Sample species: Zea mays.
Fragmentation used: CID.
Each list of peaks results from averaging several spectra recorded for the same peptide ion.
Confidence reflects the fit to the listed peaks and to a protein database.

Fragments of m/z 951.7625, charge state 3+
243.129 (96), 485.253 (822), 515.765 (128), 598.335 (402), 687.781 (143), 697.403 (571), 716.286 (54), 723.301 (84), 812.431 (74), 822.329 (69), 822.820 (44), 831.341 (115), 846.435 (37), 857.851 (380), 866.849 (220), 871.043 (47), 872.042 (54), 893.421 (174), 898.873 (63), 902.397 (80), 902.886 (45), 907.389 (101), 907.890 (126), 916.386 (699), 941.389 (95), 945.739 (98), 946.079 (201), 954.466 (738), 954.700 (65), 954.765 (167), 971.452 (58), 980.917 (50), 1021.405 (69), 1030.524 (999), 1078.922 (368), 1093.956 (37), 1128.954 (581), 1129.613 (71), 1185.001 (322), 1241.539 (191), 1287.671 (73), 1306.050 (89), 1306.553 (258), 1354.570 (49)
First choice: LEEILVDC[Carbamidomethyl]SGDDNEEKNPETAFSNK [probable]
Mods: carbamidomethylation on C8; Molecular formula: C118H185N31O49S; Bonds covered: 9 of 24
Matched peaks:
893.421  y8
941.389  y17^2+
1021.405  y18^2+
1078.922  y19^2+
1185.001  y21^2+
1241.539  y22^2+
1306.050  y23^2+
871.043  y23^3+
243.129  b2
485.253  b4
598.335  b5
697.403  b6
812.431  b7
980.917  b17^2+
1093.956  b19^2+
945.739  p-18^3+
946.079  p-17^3+
1306.553  y23^2+ M+1